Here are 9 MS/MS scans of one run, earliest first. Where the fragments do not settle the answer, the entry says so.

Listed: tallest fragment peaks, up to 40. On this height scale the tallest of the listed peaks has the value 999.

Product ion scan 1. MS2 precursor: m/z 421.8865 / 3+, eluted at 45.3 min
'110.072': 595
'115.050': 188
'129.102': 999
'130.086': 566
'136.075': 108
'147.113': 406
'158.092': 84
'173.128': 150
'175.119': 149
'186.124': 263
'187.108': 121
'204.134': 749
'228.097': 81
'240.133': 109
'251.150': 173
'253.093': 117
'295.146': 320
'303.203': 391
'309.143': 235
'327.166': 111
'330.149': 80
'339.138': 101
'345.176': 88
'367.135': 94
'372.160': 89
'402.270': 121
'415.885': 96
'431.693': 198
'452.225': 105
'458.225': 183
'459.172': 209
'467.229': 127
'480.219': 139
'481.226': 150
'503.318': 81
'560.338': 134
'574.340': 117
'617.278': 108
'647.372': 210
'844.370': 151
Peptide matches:
1. GGDHLHSGTVVGK, probability 99%
Chemical formula: C53H86N18O18
Share of listed intensity explained: 78%
Neutral mass: 1262.638 Da
Stretches of unproven order: D3-H4
Peaks accounted for: 147.113 (y1), 204.134 (y2), 303.203 (y3), 402.270 (y4), 503.318 (y5), 560.338 (y6), 647.372 (y7), 115.050 (b2), 367.135 (b4), 480.219 (b5), 617.278 (b6), 309.143 (b6^2+), 431.693 (b9^2+), 481.226 (b10^2+), 129.102 (y1-18), 130.086 (y1-17), 186.124 (y2-18), 187.108 (y2-17), 372.160 (b8-18^2+), 844.370 (b9-18), 339.138 (a4), 452.225 (a5), 415.885 (precursor-18^3+), 251.150 (int HL), 253.093 (int DH), 345.176 (int SGTV), 110.072 (immonium H)

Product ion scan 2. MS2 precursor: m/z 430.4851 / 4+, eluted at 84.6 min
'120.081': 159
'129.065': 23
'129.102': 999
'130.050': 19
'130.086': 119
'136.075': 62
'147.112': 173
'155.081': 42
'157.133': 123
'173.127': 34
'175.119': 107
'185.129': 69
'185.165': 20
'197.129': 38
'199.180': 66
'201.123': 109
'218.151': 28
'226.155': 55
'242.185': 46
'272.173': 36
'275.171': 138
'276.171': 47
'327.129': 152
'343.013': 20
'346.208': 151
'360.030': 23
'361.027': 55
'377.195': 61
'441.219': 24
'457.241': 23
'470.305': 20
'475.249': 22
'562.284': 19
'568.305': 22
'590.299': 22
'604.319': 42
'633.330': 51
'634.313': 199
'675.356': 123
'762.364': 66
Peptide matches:
1. IKPGGDLFKEASEAGAK at M+1, probability 99%
Chemical formula: C76H124N20O25
Share of listed intensity explained: 63%
Neutral mass: 1717.911 Da (M+1 peak)
Stretches of unproven order: I1-K2, P3-D6, L7-K9
Peaks accounted for: 147.112 (y1), 218.151 (y2), 275.171 (y3), 346.208 (y4), 475.249 (y5), 562.284 (y6), 633.330 (y7), 762.364 (y8), 242.185 (b2), 568.305 (b6), 129.102 (y1-18), 130.086 (y1-17), 201.123 (y2-17), 457.241 (y5-18), 327.129 (int PGGD), 120.081 (immonium F)

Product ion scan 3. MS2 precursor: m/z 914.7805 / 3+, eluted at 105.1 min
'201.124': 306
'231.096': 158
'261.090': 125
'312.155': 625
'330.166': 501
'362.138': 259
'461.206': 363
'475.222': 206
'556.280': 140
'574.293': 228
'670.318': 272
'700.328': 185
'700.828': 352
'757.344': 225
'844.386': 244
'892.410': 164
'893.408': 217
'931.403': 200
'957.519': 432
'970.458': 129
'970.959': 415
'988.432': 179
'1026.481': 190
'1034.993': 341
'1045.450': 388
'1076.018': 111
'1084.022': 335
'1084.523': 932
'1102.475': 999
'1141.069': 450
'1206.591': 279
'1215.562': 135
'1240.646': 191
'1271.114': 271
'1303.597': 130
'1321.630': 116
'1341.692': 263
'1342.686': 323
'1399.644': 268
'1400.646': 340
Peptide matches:
1. VTEMIVQRPGETPSLGGGSSSGTSSYR at M+2, probability 98%
Chemical formula: C113H186N34O43S
Share of listed intensity explained: 82%
Neutral mass: 2741.320 Da (M+2 peak)
Stretches of unproven order: V1-T2, V6-Q7, P9-E11, P13-S14, G22-R27
Peaks accounted for: 670.318 (y6), 757.344 (y7), 844.386 (y8), 931.403 (y9), 988.432 (y10), 1045.450 (y11), 1102.475 (y12), 1215.562 (y13), 1399.644 (y15), 700.328 (y15^2+), 892.410 (y19^2+), 970.458 (y20^2+), 1084.022 (y22^2+), 201.124 (b2), 330.166 (b3), 461.206 (b4), 574.293 (b5), 957.519 (b8), 1240.646 (b11), 1341.692 (b12), 312.155 (b3-18), 556.280 (b5-18), 231.096 (int TE), 261.090 (int EM), 362.138 (int TEM), 475.222 (int TEMI), 700.828 (y15^2+ iso1), 970.959 (y20^2+ iso1), 1084.523 (y22^2+ iso1), 1342.686 (b12 iso1), 1400.646 (y15 iso1)

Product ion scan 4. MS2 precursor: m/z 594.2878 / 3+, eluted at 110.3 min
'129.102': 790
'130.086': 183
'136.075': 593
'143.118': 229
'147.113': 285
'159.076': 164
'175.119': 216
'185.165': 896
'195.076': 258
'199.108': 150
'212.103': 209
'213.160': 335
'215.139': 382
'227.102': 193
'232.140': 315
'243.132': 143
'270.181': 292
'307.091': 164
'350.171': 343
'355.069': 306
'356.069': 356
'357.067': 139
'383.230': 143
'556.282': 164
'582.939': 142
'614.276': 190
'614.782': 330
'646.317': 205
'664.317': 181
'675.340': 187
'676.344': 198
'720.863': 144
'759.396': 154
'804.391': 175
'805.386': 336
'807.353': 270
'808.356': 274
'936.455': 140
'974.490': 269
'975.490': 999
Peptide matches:
1. NPQ[Deamidated]LVYEKAEEMAEK at M+1, probability 55%
2. N[Deamidated]PQLVYEKAEEMAEK at M+1, probability 5%
3. NPQLVYEKAEEMAEK at M+2, probability 5%
Neutral mass: 1779.842 Da (M+1 peak)
Peaks accounted for for the leading candidate: 147.113 (y1), 807.353 (y7), 614.276 (y10^2+), 212.103 (b2), 129.102 (y1-18), 130.086 (y1-17), 195.076 (b2-17), 808.356 (b14-18^2+), 136.075 (immonium Y), 614.782 (y10^2+ iso1)

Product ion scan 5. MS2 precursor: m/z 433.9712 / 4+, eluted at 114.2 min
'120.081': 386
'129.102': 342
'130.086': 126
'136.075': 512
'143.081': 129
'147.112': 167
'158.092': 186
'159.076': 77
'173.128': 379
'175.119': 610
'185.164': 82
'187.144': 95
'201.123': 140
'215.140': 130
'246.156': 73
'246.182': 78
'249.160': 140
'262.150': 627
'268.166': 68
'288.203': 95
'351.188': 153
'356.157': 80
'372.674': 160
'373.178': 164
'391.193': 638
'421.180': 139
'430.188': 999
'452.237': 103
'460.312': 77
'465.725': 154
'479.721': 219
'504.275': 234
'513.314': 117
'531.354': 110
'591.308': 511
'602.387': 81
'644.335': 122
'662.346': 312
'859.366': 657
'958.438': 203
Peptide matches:
1. RGHTYEDVLASIESR, probability 99%
Chemical formula: C73H117N23O26
Share of listed intensity explained: 74%
Neutral mass: 1731.856 Da
Stretches of unproven order: R1-H3, Y5-E6
Peaks accounted for: 175.119 (y1), 262.150 (y2), 391.193 (y3), 504.275 (y4), 591.308 (y5), 662.346 (y6), 351.188 (b3), 452.237 (b4), 372.674 (b6^2+), 859.366 (b7), 430.188 (b7^2+), 958.438 (b8), 479.721 (b8^2+), 158.092 (y1-17), 373.178 (y3-18), 644.335 (y6-18), 421.180 (b7-18^2+), 159.076 (int AS), 173.128 (int SI-28), 201.123 (int SI), 136.075 (immonium Y)

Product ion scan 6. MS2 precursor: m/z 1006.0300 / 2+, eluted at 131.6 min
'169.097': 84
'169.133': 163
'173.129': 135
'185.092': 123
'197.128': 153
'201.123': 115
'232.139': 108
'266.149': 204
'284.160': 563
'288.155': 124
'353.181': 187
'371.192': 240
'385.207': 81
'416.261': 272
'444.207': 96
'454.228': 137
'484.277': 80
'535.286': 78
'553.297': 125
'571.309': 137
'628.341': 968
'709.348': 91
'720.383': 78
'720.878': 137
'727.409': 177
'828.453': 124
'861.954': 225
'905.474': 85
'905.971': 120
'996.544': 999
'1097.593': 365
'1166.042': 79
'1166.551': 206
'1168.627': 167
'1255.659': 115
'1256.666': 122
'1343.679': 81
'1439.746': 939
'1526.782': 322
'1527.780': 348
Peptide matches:
1. TVSPVSPSSATPATVPDALGR at M+1, probability 99%
Chemical formula: C86H144N24O31
Share of listed intensity explained: 92%
Neutral mass: 2010.045 Da (M+1 peak)
Stretches of unproven order: T1-V2, P7-S8, P12-A13, P16-D17, A18-L19, G20-R21
Peaks accounted for: 232.139 (y2), 416.261 (y4), 628.341 (y6), 727.409 (y7), 828.453 (y8), 996.544 (y10), 1097.593 (y11), 1168.627 (y12), 1255.659 (y13), 1439.746 (y15), 720.383 (y15^2+), 1526.782 (y16), 861.954 (y18^2+), 905.474 (y19^2+), 201.123 (b2), 288.155 (b3), 385.207 (b4), 484.277 (b5), 571.309 (b6), 553.297 (b6-18), 173.129 (a2), 169.097 (int PA), 169.133 (int PV-28), 185.092 (int SP), 197.128 (int PV), 266.149 (int VSP-18), 284.160 (int VSP), 371.192 (int SPVS), 444.207 (int PSSAT), 454.228 (int PDALG), 720.878 (y15^2+ iso1), 905.971 (y19^2+ iso1), 1256.666 (y13 iso1), 1527.780 (y16 iso1)

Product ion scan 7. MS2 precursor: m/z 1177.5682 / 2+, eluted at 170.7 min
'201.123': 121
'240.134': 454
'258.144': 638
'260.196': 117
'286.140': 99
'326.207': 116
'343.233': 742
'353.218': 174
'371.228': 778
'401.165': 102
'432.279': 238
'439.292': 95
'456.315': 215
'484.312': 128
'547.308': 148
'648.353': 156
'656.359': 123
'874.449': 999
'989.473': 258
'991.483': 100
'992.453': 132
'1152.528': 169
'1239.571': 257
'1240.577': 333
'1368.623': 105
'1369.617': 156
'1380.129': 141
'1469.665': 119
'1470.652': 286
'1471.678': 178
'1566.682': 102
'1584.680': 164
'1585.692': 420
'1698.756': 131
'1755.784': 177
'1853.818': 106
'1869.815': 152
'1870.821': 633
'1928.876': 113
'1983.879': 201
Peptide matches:
1. LSGILN[Deamidated]GIDTESYDPETDTALK at M+1, probability 90%
Chemical formula: C101H161N23O41
Share of listed intensity explained: 82%
Neutral mass: 2353.122 Da (M+1 peak)
Stretches of unproven order: L1-S2, N6-G7, P15-E16, T19-A20, L21-K22
Peaks accounted for: 260.196 (y2), 432.279 (y4), 547.308 (y5), 648.353 (y6), 874.449 (y8), 989.473 (y9), 1152.528 (y10), 1239.571 (y11), 1368.623 (y12), 1469.665 (y13), 1584.680 (y14), 1869.815 (y17), 201.123 (b2), 258.144 (b3), 371.228 (b4), 484.312 (b5), 656.359 (b7), 1566.682 (y14-18), 240.134 (b3-18), 353.218 (b4-18), 343.233 (a4), 456.315 (a5), 286.140 (int LN[Deamidated]G), 401.165 (int N[Deamidated]GID), 1240.577 (y11 iso1), 1369.617 (y12 iso1), 1585.692 (y14 iso1), 1870.821 (y17 iso1)

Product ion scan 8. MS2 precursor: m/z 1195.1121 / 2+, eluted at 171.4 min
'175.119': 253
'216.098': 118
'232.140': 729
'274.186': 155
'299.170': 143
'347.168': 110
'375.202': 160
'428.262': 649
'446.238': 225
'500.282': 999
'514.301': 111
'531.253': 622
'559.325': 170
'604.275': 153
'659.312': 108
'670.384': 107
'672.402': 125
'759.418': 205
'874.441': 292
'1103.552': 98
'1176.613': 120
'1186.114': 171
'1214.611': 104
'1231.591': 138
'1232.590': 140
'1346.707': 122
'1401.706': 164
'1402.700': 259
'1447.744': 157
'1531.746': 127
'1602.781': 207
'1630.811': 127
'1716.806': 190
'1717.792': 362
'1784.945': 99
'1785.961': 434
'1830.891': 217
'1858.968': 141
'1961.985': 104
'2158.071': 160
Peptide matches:
1. FLNALIDAEGIELDSKQPSN[Deamidated]GR at M+1, probability 70%
Neutral mass: 2388.210 Da (M+1 peak)
Peaks accounted for: 175.119 (y1), 232.140 (y2), 347.168 (y3), 531.253 (y5), 659.312 (y6), 874.441 (y8), 1231.591 (y11), 1401.706 (y13), 1716.806 (y16), 375.202 (b3), 446.238 (b4), 559.325 (b5), 672.402 (b6), 299.170 (int LNA), 1232.590 (y11 iso1), 1402.700 (y13 iso1)

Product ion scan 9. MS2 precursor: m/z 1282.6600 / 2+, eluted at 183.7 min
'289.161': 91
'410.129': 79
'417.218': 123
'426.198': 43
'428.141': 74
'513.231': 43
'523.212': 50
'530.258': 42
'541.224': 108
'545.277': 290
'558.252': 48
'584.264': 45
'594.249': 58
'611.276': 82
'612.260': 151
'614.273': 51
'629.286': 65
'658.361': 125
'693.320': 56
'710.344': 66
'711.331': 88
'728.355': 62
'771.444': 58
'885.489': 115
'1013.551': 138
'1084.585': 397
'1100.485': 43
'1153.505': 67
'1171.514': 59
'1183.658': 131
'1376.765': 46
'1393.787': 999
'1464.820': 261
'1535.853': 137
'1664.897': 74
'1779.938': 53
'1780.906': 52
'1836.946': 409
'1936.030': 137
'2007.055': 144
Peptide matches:
1. NN[Deamidated]GTGIAVGDEAAPLIANNLIQQNR, probability 98%
Chemical formula: C107H178N34O39
Share of listed intensity explained: 80%
Neutral mass: 2563.305 Da
Stretches of unproven order: N1-I6, P14-L15, I16-N18, N24-R25
Peaks accounted for: 289.161 (y2), 417.218 (y3), 545.277 (y4), 658.361 (y5), 771.444 (y6), 885.489 (y7), 1183.658 (y10), 1393.787 (y12), 1464.820 (y13), 1535.853 (y14), 1664.897 (y15), 1779.938 (y16), 1836.946 (y17), 1936.030 (y18), 2007.055 (y19), 558.252 (b6), 629.286 (b7), 728.355 (b8), 1100.485 (b12), 1171.514 (b13), 1376.765 (y12-17), 428.141 (b5-17), 541.224 (b6-17), 611.276 (b7-18), 612.260 (b7-17), 710.344 (b8-18), 711.331 (b8-17), 1153.505 (b13-18), 530.258 (a6)

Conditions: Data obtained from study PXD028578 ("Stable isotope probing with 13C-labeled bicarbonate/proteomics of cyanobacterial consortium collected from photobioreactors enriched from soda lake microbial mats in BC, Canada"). The sample: organism: cyanobacterial consortium (Candidatus Phormidium alkaliphilum with heterotrophic bacteria); material: cell pellet; treatment: 13C-bicarbonate (2% 13C); setting: stirred photobioreactor, 16:8 h light:dark. Digested with trypsin. Run on Q Exactive, fragmented with HCD.